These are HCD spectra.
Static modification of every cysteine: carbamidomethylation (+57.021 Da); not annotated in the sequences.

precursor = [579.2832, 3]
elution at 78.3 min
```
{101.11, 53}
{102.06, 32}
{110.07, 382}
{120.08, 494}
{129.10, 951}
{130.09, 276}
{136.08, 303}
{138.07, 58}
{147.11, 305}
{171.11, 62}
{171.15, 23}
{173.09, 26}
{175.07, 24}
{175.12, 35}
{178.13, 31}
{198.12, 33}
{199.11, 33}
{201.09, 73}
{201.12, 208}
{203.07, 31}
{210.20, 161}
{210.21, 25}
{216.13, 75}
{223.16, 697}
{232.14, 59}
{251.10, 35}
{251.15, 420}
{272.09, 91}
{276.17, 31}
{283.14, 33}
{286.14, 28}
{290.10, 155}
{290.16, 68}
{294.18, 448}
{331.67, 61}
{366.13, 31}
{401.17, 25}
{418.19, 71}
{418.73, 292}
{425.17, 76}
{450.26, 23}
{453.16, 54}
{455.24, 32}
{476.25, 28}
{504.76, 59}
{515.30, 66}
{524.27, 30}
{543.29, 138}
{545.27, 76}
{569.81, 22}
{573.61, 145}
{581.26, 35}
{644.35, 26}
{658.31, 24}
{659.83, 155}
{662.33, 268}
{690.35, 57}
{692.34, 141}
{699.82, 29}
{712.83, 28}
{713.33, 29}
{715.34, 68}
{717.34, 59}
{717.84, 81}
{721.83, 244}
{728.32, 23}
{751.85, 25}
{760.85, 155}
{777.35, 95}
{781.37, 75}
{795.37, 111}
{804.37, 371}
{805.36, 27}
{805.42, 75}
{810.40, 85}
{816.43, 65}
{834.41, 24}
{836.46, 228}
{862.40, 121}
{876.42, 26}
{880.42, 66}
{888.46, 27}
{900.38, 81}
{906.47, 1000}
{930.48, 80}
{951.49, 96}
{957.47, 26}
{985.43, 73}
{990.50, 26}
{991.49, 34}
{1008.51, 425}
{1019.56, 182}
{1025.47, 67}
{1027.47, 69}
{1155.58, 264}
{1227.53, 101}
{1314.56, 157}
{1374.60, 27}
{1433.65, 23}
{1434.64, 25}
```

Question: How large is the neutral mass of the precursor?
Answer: The calculation (m/z − 1.00728) × 3 returns 1734.828 Da.

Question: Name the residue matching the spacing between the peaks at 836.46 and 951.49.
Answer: A residue mass of 115.03, that of asparagine (N) with deamidation, matches the observed gap of 115.03.

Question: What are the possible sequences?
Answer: KSSDYFGN(deam)GRVTEFK
Estimated confidence: 99%

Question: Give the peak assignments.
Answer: {"101.11": "a1", "102.06": "E immonium", "120.08": "F immonium", "129.10": "y1-H2O", "130.09": "y1-NH3", "136.08": "Y immonium", "147.11": "y1", "175.07": "SS internal", "198.12": "b2-H2O", "199.11": "b2-NH3", "201.09": "b4-NH3^2", "201.12": "VT internal", "203.07": "SD internal", "216.13": "b2", "272.09": "SSD-H2O internal", "276.17": "y2-H2O", "286.14": "b3-NH3", "290.10": "SSD internal", "294.18": "y2", "366.13": "SDY internal", "401.17": "b4-NH3", "418.19": "b4", "418.73": "y7^2", "453.16": "SSDY internal", "476.25": "y8^2", "504.76": "y9^2", "524.27": "y4", "573.61": "precursor-NH3^3", "581.26": "b5", "659.83": "y11^2", "712.83": "b13-H2O^2", "713.33": "b13-H2O^2 13C", "717.34": "y12^2", "717.84": "y12^2 13C", "721.83": "b13^2", "728.32": "b6", "751.85": "y13-H2O^2", "760.85": "y13^2", "795.37": "b14^2", "804.37": "y14^2", "836.46": "y7", "900.38": "b8", "951.49": "y8", "990.50": "y9-H2O", "991.49": "y9-NH3", "1008.51": "y9", "1155.58": "y10"}

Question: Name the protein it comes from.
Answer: Pancreatic alpha-amylase (AMY2A, P04746), residues 258 to 272; number of other genes with the same peptide: 4.

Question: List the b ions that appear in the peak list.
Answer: b2, b4, b5, b6, b8, b13 and b14.